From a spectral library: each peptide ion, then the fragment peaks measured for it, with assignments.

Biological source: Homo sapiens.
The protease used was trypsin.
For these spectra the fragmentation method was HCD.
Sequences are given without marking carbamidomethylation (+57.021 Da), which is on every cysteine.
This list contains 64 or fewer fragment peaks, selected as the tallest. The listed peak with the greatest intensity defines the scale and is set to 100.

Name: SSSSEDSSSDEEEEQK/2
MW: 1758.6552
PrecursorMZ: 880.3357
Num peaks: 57
101.7235 10
102.0553 13 imm. E
103.3427 10
104.1750 10
109.9873 14
129.1023 12 y1-H2O
132.2265 15
136.1773 10
142.4490 17
147.0762 21 a2
157.0606 24 b2-H2O
164.2431 10
165.8321 11
166.6068 14
169.4925 11
175.0712 59 b2
186.6335 11
190.4209 12
201.7577 11
204.1844 12
210.0511 100
210.7449 11
217.0812 12 internal SE
244.0926 56 b3-H2O
245.0766 12 internal ED
250.8899 10
264.8891 12
268.0930 11
306.0996 54
331.1241 16 b4-H2O
332.1080 14 internal SED
354.8502 12
386.2029 41 y3-H2O
395.6839 12
395.7037 16
401.1305 14
404.3972 11
410.3924 10
457.0211 13
506.7680 11
522.3198 11
533.2552 24 y4
616.5118 11
662.3006 15 y5
706.6048 13
739.6982 12
767.8058 12
906.3685 16 y7
940.5270 13
993.4003 59 y8
1080.4323 81 y9
1167.4657 53 y10
1282.0579 13
1282.4907 72 y11
1283.9044 13
1608.7179 13
1670.4341 12
Match confidence: 99%

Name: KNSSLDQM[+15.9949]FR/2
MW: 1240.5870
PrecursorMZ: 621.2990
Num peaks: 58
122.0810 10
129.1019 36
175.1178 5 y1
198.1222 1
204.1334 1
208.1069 1
209.0904 4
226.1182 9 b2-NH3
243.1427 5 b2
274.0113 1
283.0122 2
284.0081 15
284.1838 2
287.0074 6
297.0277 5
315.0386 1
322.1855 3 y2
330.1768 1 b3
385.2657 2
489.9153 1
509.9892 3
513.2635 1 b5-NH3
533.2844 8
572.2751 1
580.2933 1
580.7877 14
585.3726 100
589.2994 46 precursor-CH4SO^2
597.2778 14 y4
603.7811 5
604.2736 2
606.2904 3
612.2950 7 precursor-H2O^2
612.7885 22 precursor-NH3^2
616.2985 1
624.3964 1
627.3043 1 b6-H2O
628.2924 2 b6-NH3
645.3168 9 b6
648.3064 5 y5-CH4SO
712.3026 10 y5
713.3168 1
761.3852 4 y6-CH4SO
811.0742 1
825.3889 7 y6
848.4227 6 y7-CH4SO
912.4182 10 y7
935.4559 17 y8-CH4SO
981.4424 2 y8-H2O
999.4523 21 y8
1014.4653 1
1032.4556 3
1049.4969 23 y9-CH4SO
1060.4745 3
1096.4720 1 y9-NH3
1113.4940 25 y9
1124.4581 5
1232.3447 1
Match confidence: 99%

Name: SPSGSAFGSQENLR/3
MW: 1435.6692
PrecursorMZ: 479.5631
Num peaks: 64
117.0655 5 internal SG-CO
120.0807 100 imm. F
129.1021 9
136.0755 6
145.0604 7 internal SG
157.0969 23 a2
173.1282 5
175.1187 33 y1
185.0915 20 b2
185.1647 9
198.0864 6 internal SQ-H2O
201.1227 9
216.0977 8 internal SQ
224.1019 6
229.1175 12
251.1498 6
279.1327 10
285.1182 12
288.2025 13 y2
311.1347 10 b4-H2O
321.1715 19 y5-H2O^2
329.1457 9 b4
341.6609 9
342.2026 7
355.1217 6
356.1732 7
365.1797 7 y6-NH3^2
373.6914 5 y6^2
380.6677 5
384.6844 10
385.2236 7
393.1981 9 y7-H2O^2
400.1802 8 internal PSGSA
402.2448 50 y3
438.8741 10
444.5478 6
451.1921 12
458.2224 6
459.2204 7 a6
466.7310 6 y8-H2O^2
469.2034 37 b6-H2O
487.2136 42 b6
513.2785 11 y4-H2O
514.2665 6
531.2875 100 y4
606.2861 6 a7
616.2727 9 b7-H2O
633.2842 5
634.2832 11 b7
641.3320 7 y5-H2O
642.3190 44 y5-NH3
659.3458 52 y5
673.2926 14 b8-H2O
691.3014 12 b8
719.3635 6
729.3523 7 y6-NH3
746.3720 34 y6
755.3355 9
760.3247 6 b9-H2O
768.3636 11
785.3881 17 y7-H2O
786.3785 13 y7-NH3
803.3976 39 y7
932.4542 8 y8-H2O
Match confidence: 99%

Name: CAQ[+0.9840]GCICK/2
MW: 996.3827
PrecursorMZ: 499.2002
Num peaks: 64
70.0659 14
72.0816 8
74.0608 7
84.0452 7
84.0815 21 imm. K-NH3
86.0972 23 imm. L/I
90.0016 4
101.0715 5
102.0556 14
110.0719 5
112.0874 4
113.0714 16
116.0169 8
129.1027 19 y1-H2O
130.0867 16 y1-NH3
133.0433 64 a1
136.0761 9
141.0660 23
144.0115 6
147.1130 24 y1
159.0590 10
161.0378 6
169.1339 12
175.1192 17
186.0706 4
187.0540 29
187.1083 5
195.0882 6
197.1291 3
200.1036 4
203.1032 9
204.0805 100 a2
215.0490 11
218.0599 7 internal GC
231.0979 9
232.0756 33 b2
233.1321 20
255.1454 6
261.1280 6
274.1228 5 internal CI
289.1330 9 y2-H2O
290.1146 6 y2-NH3
297.1922 4
307.1441 62 y2
325.1866 4
329.0920 14
331.1458 5 internal GCI
347.1024 12 internal Q[+0.9840]GC
361.1177 12 b3
418.1400 4 b4
418.2058 7
420.2278 13 y3
482.2744 9
489.2452 5
580.2560 6 y4
588.2780 3
637.2817 29 y5
649.2741 5
687.3342 4
702.3598 3
736.3049 14
748.3138 10
766.3250 30 y6
837.3603 10 y7
Match confidence: 99%

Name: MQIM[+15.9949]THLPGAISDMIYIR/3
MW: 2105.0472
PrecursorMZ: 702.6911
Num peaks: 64
101.0711 9 imm. Q
104.0531 81 imm. M
110.0715 18 imm. H
120.0809 44
129.1021 17
130.0647 6
136.0756 21 imm. Y
143.1175 6
147.1123 10
149.0742 33
155.0811 17 internal PG
157.1336 6
159.0912 6
173.1281 6
175.1190 24 y1
191.1179 8
212.1031 6
219.1131 7
226.1183 27 internal PGA
233.1643 11
239.1138 7 internal TH
243.0797 14 b2-NH3
251.1507 7 internal HL
260.1060 47 b2
288.2024 6 y2
311.2071 9
339.2034 8 internal LPGA
352.1992 8 internal THL
365.6706 6
373.1915 7 b3
379.6700 8 b6^2
386.1485 6 internal M[+15.9949]TH
434.2392 5 y3-NH3
435.2376 8
451.2653 21 y3
471.2376 11
499.2323 19 internal IM[+15.9949]TH
548.3183 7
564.3502 21 y4
580.2696 5
584.3235 9
610.2591 7
612.3197 13
618.3273 11 y11^2
695.3909 46 y5
723.3569 7
724.3464 6
730.3377 7 a6
758.3315 15 b6
779.4170 6
807.4174 9 b7-CH4SO
810.4172 30 y6
837.4237 7
843.4155 6 a7
871.4149 19 b7
897.4479 86 y7
948.4608 6
1010.5369 21 y8
1081.5702 10 y9
1096.5234 12 b10
1138.5917 22 y10
1218.6277 5 y11-NH3
1235.6436 100 y11
1348.7164 8 y12
Match confidence: 99%

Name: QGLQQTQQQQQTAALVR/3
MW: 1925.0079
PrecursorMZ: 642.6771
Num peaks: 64
136.0758 21
146.0912 15
147.1130 31
159.1129 32
175.1192 55 y1
185.0920 24
185.1654 18
186.0876 18 b2
187.1081 17
187.1444 20
197.1288 24
198.0879 21
212.1037 30 internal QT-H2O
215.1393 47
218.1498 23
230.1137 22 internal QT
233.1319 24
239.1141 27
240.0981 58
250.1191 26
254.1476 14
257.1249 50 internal QQ
274.1874 25 y2
278.1143 30
282.1447 19 b3-NH3
299.1720 42 b3
334.1429 18
358.1684 14
365.2192 34
368.1570 18
387.2716 22 y3
409.2210 21 b4-H2O
410.2057 21 b4-NH3
425.1818 45
427.2304 21 b4
458.3095 41 y4
472.2710 14
529.3500 58 y5
538.2645 21 b5-NH3
555.2923 20 b5
625.2880 14
630.3953 100 y6
638.3182 15
639.3118 18 b6-NH3
640.4075 53
722.3030 16
741.4288 17 y7-NH3
758.4539 90 y7
788.4099 24
809.3434 26
837.3382 41
838.3260 16
859.4496 23
869.4872 21 y8-NH3
886.5115 66 y8
902.4271 22
946.4872 29
950.4269 28
956.4181 39
997.5353 19 y9-NH3
1014.5742 27 y9
1015.5359 18
1043.5366 38
1069.5157 15
Match confidence: 99%